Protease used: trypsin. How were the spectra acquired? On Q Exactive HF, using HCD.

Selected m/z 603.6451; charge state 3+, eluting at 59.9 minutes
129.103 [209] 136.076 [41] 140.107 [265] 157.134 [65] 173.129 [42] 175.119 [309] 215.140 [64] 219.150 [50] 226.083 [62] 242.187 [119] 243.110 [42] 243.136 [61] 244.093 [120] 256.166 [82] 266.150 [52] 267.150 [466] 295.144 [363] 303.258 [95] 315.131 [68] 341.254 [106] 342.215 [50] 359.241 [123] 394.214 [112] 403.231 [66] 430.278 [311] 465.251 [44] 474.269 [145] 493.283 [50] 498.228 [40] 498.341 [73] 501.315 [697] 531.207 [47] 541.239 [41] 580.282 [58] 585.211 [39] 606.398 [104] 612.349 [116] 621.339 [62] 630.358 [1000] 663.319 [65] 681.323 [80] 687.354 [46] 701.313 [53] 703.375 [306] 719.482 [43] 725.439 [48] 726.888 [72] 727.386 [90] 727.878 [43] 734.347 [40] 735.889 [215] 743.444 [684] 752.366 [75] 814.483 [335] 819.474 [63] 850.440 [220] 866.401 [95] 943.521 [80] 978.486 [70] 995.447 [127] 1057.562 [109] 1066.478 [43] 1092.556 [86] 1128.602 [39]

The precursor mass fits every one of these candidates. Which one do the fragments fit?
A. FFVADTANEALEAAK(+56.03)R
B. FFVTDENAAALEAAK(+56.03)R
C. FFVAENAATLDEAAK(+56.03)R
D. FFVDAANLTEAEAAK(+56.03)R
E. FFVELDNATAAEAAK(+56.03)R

A, FFVADTANEALEAAK(+56.03)R.

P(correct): 0.90
Ion assignments: 175.12: y1; 215.14: int(LE-CO); 226.08: int(NE-H2O); 243.14: int(LE); 244.09: int(NE); 256.17: int(AK(+56.03)); 267.15: a2; 295.14: b2; 315.13: int(ANE); 342.22: y2-NH3; 359.24: y2; 394.21: b3; 430.28: y3; 465.25: b4; 501.32: y4; 580.28: b5; 612.35: y5-H2O; 630.36: y5; 663.32: b6-H2O; 681.32: b6; 725.44: y6-H2O; 734.35: b7-H2O; 743.44: y6; 752.37: b7; 814.48: y7; 866.40: b8; 943.52: y8; 995.45: b9; 1057.56: y9; 1066.48: b10; 1128.60: y10